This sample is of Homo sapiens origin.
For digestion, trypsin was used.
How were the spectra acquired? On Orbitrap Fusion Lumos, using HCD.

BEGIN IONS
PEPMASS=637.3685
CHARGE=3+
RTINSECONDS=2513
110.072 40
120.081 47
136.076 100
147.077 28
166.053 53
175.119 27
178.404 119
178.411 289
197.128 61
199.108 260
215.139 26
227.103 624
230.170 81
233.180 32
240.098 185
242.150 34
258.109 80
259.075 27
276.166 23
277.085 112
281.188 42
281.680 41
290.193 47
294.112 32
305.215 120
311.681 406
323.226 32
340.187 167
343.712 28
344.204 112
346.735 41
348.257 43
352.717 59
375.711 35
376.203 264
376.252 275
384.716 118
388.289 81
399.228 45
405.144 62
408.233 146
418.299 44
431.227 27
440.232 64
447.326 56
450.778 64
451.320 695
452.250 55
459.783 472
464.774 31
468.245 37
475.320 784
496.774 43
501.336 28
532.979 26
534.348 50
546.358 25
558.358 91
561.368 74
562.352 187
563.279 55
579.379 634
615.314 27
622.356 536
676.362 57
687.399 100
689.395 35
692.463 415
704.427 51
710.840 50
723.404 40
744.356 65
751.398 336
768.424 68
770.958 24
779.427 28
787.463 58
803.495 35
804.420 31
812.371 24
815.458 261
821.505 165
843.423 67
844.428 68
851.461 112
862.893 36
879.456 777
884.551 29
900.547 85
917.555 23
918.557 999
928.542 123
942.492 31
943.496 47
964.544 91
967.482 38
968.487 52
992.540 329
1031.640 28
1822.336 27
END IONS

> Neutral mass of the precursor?
In daltons, 1909.084, from (m/z − 1.00728) × 3.

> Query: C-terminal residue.
K = lysine.

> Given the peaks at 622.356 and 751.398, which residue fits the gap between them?
Gap of 129.042 observed, consistent with residue mass 129.043 for glutamate (E).

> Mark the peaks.
451.320 is y1 +K(tmtpro), 579.379 is y2 +Q, 290.193 is y2^2+, 692.463 is y3 +I, 346.735 is y3^2+, 821.505 is y4 +E, 918.557 is y5 +P, 459.783 is y5^2+, 1031.640 is y6 +I, 376.252 is b1 +(tmtpro)-A, 475.320 is b2 +V, 622.356 is b3 +M(ox), 751.398 is b4 +E, 879.456 is b5 +Q, 992.540 is b6 +I, 561.368 is y2-18, 562.352 is y2-17, 281.680 is y2-17^2+, 803.495 is y4-18, 900.547 is y5-18, 450.778 is y5-18^2+, 558.358 is b3-64, 687.399 is b4-64, 815.458 is b5-64, 928.542 is b6-64, 348.257 is a1, 447.326 is a2, 723.404 is a4, 851.461 is a5, 964.544 is a6, 199.108 is int. PE-28, 227.103 is int. PE, 240.098 is int. EQ-18, 242.150 is int. QI, 258.109 is int. EQ, 259.075 is int. M(ox)E-18, 277.085 is int. M(ox)E, 340.187 is int. IPE, 405.144 is int. M(ox)EQ, 468.245 is int. EQIP, 305.215 is cleaved tag

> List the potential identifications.
(tmtpro)-AVM(ox)EQIPEIQK(tmtpro)
Chance of being right: 0.99

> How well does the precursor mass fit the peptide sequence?
Error in ppm: -0.2 (calculated m/z 637.3686).

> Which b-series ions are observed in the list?
b1, b2, b3, b4, b5 and b6.

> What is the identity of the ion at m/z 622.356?
m/z 622.356 is identified as b3, representing the first 3 residues (AVM), charge 1+.

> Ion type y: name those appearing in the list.
y1, y2, y3, y4, y5 and y6.